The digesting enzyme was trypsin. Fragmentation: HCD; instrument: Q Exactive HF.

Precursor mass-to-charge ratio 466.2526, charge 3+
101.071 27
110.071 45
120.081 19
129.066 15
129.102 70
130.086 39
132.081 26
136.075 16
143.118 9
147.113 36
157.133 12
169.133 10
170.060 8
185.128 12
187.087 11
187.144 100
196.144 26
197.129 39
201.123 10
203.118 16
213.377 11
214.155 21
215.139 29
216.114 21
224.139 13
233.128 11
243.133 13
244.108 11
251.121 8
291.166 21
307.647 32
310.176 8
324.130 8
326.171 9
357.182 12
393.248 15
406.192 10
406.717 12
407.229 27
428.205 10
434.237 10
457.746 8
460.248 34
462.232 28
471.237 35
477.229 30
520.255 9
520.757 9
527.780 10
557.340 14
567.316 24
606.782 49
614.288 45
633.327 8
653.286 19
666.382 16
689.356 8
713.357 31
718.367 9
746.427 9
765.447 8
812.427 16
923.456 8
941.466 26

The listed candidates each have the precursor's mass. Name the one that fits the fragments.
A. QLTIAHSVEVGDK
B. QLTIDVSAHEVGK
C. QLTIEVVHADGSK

(C)
Count of matched b and y ions: 4 for A, 4 for B and 13 for C.

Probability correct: 99%
Peak assignments: 147.113: y_1+, 291.166: y_3+, 406.192: y_4+, 477.229: y_5+, 614.288: y_6+, 307.647: y_6++, 713.357: y_7+, 357.182: y_7++, 812.427: y_8+, 406.717: y_8++, 941.466: y_9+, 471.237: y_9++, 527.780: y_10++, 129.102: y_1-H2O+, 130.086: y_1-NH3+, 923.456: y_9-H2O+, 462.232: y_9-H2O++, 224.139: b_2-H2O+, 326.171: b_3-NH3+, 567.316: b_5-H2O+, 666.382: b_6-H2O+, 765.447: b_7-H2O+, 101.071: a_1+, 214.155: a_2+, 460.248: precursor-H2O+++, 187.144: LT-CO internal, 197.129: LT-H2O internal, 215.139: LT internal, 243.133: IE internal, 324.130: HAD internal, 110.071: imm(H)